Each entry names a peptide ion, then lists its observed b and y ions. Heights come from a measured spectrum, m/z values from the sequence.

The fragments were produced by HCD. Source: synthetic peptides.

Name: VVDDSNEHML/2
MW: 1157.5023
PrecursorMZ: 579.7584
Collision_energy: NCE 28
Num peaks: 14
132.102 10 y1
199.144 300 b2
263.142 10 y2
314.171 60 b3
400.201 110 y3
429.198 20 b4
529.244 20 y4
530.224 30 y9²⁺
643.287 30 y5
730.319 90 y6
845.346 140 y7
896.374 10 b8
960.373 999 y8
1059.441 170 y9

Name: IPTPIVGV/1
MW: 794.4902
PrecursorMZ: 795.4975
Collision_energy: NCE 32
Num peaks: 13
118.086 10 y1
175.108 30 y2
211.144 719 b2
274.176 260 y3
312.192 360 b3
387.260 20 y4
409.245 400 b4
484.313 999 y5
522.329 370 b5
585.361 90 y6
621.397 310 b6
678.419 70 b7
682.413 190 y7

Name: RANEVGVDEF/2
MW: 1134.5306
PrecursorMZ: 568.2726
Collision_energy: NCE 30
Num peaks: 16
166.086 969 y1
228.146 20 b2
285.653 30 b5²⁺
295.129 70 y2
314.164 80 b6²⁺
342.188 30 b3
363.698 30 b7²⁺
410.156 70 y3
421.212 20 b8²⁺
471.231 310 b4
570.299 579 b5
627.321 569 b6
665.314 40 y6
726.389 889 b7
841.416 999 b8
970.459 719 b9

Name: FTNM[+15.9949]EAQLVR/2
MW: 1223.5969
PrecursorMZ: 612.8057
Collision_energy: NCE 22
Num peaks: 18
175.119 370 y1
249.123 220 b2
274.187 220 y2
363.166 60 b3
387.271 210 y3
488.748 999 y8²⁺
510.202 120 b4
515.330 220 y4
539.271 569 y9²⁺
586.367 360 y5
639.244 110 b5
710.281 70 b6
715.410 380 y6
838.340 80 b7
862.445 260 y7
951.424 70 b8
976.488 529 y8
1050.492 90 b9

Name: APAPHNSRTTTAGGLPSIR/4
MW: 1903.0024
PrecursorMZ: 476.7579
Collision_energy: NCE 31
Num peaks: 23
169.097 80 b2
175.119 110 y1
236.648 480 y4²⁺
240.134 50 b3
288.203 40 y2
375.235 210 y3
402.539 10 b12³⁺
472.288 999 y4
517.262 30 b10²⁺
523.281 70 y15³⁺
555.632 90 y16³⁺
567.786 70 b11²⁺
579.311 40 y17³⁺
603.305 60 b12²⁺
611.662 30 y18³⁺
631.815 130 b13²⁺
660.326 709 b14²⁺
699.415 30 y7
715.889 60 y14²⁺
716.868 50 b15²⁺
784.419 30 y15²⁺
832.945 40 y16²⁺
1319.645 20 b14

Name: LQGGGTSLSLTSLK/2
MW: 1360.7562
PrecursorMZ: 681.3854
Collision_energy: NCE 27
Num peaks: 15
147.113 20 y1
242.150 430 b2
260.197 10 y2
299.171 60 b3
347.229 40 y3
448.277 50 y4
561.361 30 y5
624.843 100 y13²⁺
648.393 90 y6
761.477 50 y7
848.509 100 y8
949.556 50 y9
1006.578 50 y10
1063.599 90 y11
1120.621 999 y12